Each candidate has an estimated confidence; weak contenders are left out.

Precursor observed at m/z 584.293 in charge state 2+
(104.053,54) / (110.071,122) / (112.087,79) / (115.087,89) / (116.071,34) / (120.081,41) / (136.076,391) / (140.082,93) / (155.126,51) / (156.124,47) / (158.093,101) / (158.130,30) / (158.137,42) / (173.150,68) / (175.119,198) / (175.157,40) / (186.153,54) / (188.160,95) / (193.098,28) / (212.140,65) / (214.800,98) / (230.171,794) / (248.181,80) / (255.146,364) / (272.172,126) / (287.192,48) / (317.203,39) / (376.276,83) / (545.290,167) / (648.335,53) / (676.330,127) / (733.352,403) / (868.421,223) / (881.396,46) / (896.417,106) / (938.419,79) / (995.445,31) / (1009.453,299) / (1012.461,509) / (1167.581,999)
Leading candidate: [TMT6plex]-GGSGGMGYPR
Assignment confidence: firm, 99%
Modifications: a TMT 6/10/11-plex tag on the N-terminus | Cleavages seen: 6 of 9 | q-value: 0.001 | From protein: GTP-binding protein 10 (GTPBP10, A4D1E9) | Location: 25-34 | Neutral mass: 1166.571 Da | Order not shown by the fragments: G2-G5
Labelled peaks:
(104.053,54) <imm. M> / (110.071,122) <unassigned> / (112.087,79) <imm. R-17> / (115.087,89) <unassigned> / (116.071,34) <unassigned> / (120.081,41) <unassigned> / (136.076,391) <imm. Y> / (140.082,93) <unassigned> / (155.126,51) <unassigned> / (156.124,47) <unassigned> / (158.093,101) <y1-17> / (158.130,30) <unassigned> / (158.137,42) <unassigned> / (173.150,68) <unassigned> / (175.119,198) <y1> / (175.157,40) <unassigned> / (186.153,54) <unassigned> / (188.160,95) <unassigned> / (193.098,28) <unassigned> / (212.140,65) <unassigned> / (214.800,98) <unassigned> / (230.171,794) <intact tag> / (248.181,80) <unassigned> / (255.146,364) <y2-17> / (272.172,126) <y2> / (287.192,48) <b1> / (317.203,39) <unassigned> / (376.276,83) <unassigned> / (545.290,167) <b5> / (648.335,53) <a6> / (676.330,127) <b6> / (733.352,403) <b7> / (868.421,223) <a8> / (881.396,46) <y9> / (896.417,106) <b8> / (938.419,79) <unassigned> / (995.445,31) <unassigned> / (1009.453,299) <unassigned> / (1012.461,509) <unassigned> / (1167.581,999) <parent>

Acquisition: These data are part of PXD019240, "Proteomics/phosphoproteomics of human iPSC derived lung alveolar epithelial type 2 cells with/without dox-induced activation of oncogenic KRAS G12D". The sample analysed here came from Homo sapiens. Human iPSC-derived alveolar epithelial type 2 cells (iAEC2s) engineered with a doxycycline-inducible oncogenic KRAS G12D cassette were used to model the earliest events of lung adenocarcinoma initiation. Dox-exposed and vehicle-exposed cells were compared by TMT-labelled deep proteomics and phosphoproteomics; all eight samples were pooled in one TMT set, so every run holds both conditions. Experimental condition: strain: iPSC line with NKX2-1 GFP and SFTPC tdTomato reporters; material: iPSC-derived alveolar epithelial type 2 cells; genotype: doxycycline-inducible KRAS G12D in AAVS1; extract: whole proteome; tmt mix: doxycycline vs vehicle. Digested with trypsin. The data come from Q Exactive HF-X. The software merged each recognised isotope cluster into one peak at charge 1.